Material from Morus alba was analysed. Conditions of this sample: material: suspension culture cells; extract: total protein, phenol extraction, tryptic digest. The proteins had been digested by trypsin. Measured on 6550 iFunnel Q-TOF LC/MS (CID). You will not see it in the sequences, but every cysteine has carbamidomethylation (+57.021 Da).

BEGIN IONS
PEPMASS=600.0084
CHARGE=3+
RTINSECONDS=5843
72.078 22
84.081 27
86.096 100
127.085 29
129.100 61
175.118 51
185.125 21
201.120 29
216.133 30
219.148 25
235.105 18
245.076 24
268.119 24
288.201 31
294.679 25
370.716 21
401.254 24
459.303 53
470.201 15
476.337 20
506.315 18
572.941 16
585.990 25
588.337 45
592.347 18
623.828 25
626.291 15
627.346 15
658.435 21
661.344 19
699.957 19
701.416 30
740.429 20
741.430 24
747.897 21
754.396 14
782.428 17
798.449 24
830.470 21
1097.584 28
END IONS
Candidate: SKPGVSALIDELEK[+43.0058]LR (0.90)
Mods: carbamylation on K14 | Elemental formula: C78H136N22O26 | Calculated mass: 1796.9996 Da | Mass error: +2.1 ppm | Share of listed intensity explained: 49% | Backbone bonds with an ion: 9 of 15 | From protein: Glycine-rich protein (L484_021067, W9R1K2) | Residues: 52-67 | Order not fixed by the main ion series: S1-K2, P3-A7, I9-D10
Matched peaks: 72.078 V immonium, 84.081 K-NH3 immonium, 86.096 L/I immonium, 175.118 y1, 216.133 b2, 245.076 int DE, 288.201 y2, 294.679 y4++, 370.716 b8++, 459.303 y3, 588.337 y4, 627.346 b7, 661.344 b13-H2O++, 740.429 b8, 830.470 y6, 1097.584 b11